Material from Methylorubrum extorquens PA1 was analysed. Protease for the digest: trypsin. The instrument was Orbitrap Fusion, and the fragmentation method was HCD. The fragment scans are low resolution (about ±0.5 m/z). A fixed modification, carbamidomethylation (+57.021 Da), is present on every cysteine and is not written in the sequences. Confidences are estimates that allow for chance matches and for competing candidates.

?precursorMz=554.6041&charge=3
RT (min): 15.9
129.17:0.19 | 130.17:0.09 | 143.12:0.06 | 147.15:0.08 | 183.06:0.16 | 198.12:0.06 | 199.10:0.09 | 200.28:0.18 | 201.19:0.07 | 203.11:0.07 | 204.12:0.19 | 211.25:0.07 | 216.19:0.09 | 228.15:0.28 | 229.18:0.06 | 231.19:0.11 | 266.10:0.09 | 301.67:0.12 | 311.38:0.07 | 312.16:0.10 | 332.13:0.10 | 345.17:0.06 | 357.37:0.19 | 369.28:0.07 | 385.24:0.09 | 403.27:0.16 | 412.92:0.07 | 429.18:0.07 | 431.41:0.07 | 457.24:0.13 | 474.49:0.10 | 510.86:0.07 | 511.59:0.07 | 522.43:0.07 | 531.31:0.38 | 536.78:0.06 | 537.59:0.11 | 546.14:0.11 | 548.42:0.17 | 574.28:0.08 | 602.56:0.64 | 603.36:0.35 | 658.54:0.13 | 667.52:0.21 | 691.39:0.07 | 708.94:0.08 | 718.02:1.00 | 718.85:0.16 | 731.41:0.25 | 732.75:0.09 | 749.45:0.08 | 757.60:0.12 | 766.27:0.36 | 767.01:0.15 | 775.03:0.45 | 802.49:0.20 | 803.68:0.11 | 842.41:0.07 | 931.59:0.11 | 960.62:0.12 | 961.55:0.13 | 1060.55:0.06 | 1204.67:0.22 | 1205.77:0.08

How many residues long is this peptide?
17 residues in total.

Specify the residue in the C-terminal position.
K, lysine.

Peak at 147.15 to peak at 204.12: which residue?
They sit 56.97 apart, and that matches glycine (G) (residue mass 57.02).

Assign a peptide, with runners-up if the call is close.
- INTEGSEEAEAGAAKGK (secure)

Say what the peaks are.
mz,ion
718.02,y15(2+)
602.56,y7 or y13(2+)
775.03,y16(2+)
531.31,y6
228.15,b2
731.41,y8 or b7
1204.67,y13
667.52,y14(2+)
802.49,y9
204.12,y2
129.17,y1-H2O
403.27,y4
658.54,y14-H2O(2+)
301.67,y7(2+) or b6(2+)
931.59,y10
803.68,y9 M+1
312.16,b3-NH3
332.13,y3
266.10,y6(2+)
385.24,y4-H2O
1205.77,y13 M+1
574.28,y12(2+) or a6
147.15,y1
749.45,b16-H2O(2+)
708.94,y15-H2O(2+)
211.25,b2-NH3
842.41,b8-H2O

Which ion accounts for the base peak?
m/z 718.02 is due to y15(2+), that is, the last 15 residues (TEGSEEAEAGAAKGK), charge 2+.

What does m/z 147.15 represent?
What appears at m/z 147.15 is y1, namely the last residue (K), charge 1+.

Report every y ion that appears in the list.
y1, y2, y3, y4, y6, y9, y10, y13, y14, y15 and y16.